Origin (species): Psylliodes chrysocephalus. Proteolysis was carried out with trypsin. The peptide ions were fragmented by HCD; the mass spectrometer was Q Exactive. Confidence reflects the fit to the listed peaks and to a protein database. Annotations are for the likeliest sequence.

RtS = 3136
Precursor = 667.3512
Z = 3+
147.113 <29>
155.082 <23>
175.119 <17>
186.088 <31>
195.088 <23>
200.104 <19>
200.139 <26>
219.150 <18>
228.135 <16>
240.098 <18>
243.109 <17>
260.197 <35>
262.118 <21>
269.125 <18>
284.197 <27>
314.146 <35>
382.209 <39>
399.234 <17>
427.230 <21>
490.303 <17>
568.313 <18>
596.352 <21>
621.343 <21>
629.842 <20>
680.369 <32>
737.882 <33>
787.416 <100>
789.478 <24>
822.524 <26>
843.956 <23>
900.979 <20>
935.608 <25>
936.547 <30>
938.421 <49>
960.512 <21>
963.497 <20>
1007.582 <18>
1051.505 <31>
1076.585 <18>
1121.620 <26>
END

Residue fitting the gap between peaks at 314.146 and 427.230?
That is a gap of 113.084, so it matches leucine or isoleucine (L/I) (residue mass 113.084).

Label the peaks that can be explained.
147.113 -> y1 +K | 260.197 -> y2 +L | 789.478 -> y7 | 936.547 -> y8 +F | 1007.582 -> y9 +A | 1121.620 -> y10 +N | 629.842 -> y11 2+ +H | 680.369 -> y12 2+ +T | 737.882 -> y13 2+ +D | 787.416 -> y14 2+ +V | 843.956 -> y15 2+ +I | 900.979 -> y16 2+ +N | 200.104 -> b3 +AGA | 314.146 -> b4 +N | 427.230 -> b5 +I | 399.234 -> a5 | 186.088 -> int(AN) | 200.139 -> int(NI-CO) | 228.135 -> int(NI) | 243.109 -> int(GAN)

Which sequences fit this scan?
AGANIVDTHNAFSTDIILK [99%]